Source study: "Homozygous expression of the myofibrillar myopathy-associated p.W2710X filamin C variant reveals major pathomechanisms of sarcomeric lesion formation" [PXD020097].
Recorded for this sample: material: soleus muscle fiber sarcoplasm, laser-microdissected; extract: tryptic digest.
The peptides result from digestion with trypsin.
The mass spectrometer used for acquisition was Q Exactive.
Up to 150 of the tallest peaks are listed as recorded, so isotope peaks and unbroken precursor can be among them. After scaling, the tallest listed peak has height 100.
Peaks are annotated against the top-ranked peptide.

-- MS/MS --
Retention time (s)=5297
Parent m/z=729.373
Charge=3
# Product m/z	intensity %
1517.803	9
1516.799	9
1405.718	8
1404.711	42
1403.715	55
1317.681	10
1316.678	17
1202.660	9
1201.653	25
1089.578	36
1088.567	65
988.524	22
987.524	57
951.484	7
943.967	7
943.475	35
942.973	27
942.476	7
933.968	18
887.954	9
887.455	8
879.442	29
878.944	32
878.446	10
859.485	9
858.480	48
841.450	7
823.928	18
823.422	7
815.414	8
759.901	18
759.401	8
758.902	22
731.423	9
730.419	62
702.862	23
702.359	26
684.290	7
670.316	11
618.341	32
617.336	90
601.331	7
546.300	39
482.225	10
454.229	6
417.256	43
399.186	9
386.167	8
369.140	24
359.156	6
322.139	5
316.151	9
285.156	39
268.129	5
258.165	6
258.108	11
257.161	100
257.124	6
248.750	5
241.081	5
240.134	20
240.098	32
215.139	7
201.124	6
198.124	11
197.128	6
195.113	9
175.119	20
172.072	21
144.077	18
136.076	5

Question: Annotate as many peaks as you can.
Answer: 175.119: y_1, 417.256: y_4, 546.300: y_5, 617.336: y_6, 858.480: y_8, 987.524: y_9, 1088.567: y_10, 1201.653: y_11, 601.331: y_11^2, 1316.678: y_12, 1403.715: y_13, 702.359: y_13^2, 1516.799: y_14, 758.902: y_14^2, 823.422: y_15^2, 887.455: y_16^2, 951.484: y_17^2, 172.072: b_1, 285.156: b_2, 670.316: b_5, 841.450: y_8-NH3, 878.446: y_16-H2O^2, 878.944: y_16-NH3^2, 942.476: y_17-H2O^2, 942.973: y_17-NH3^2, 268.129: b_2-NH3, 144.077: a_1, 257.161: a_2, 197.128: internal LT-H2O, 201.124: internal IS, 215.139: internal LT, 240.098: internal QE-H2O, 257.124: internal QQ, 258.108: internal QE, 316.151: internal ISD, 359.156: internal TEQ, 386.167: internal QQE, 258.165: a_2 iso1, 618.341: y_6 iso1, 702.862: y_13^2 iso1, 759.401: y_14^2 iso1, 859.485: y_8 iso1, 879.442: y_16-NH3^2 iso1, 887.954: y_16^2 iso1, 943.475: y_17-NH3^2 iso1, 988.524: y_9 iso1, 1089.578: y_10 iso1, 1202.660: y_11 iso1, 1317.681: y_12 iso1, 1404.711: y_13 iso1, 1405.718: y_13 iso2, 1517.803: y_14 iso1

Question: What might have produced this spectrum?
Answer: [Carbamidomethyl]-NLQQEISDLTEQIAEGGKR, probability 85% or something unlisted, probability 15%

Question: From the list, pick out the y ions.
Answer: y1, y4, y5, y6, y8, y9, y10, y11, y12, y13, y14, y15, y16 and y17.

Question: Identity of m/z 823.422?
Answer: Identity of m/z 823.422: y_15^2 - the last 15 residues (EISDLTEQIAEGGKR), charge 2+.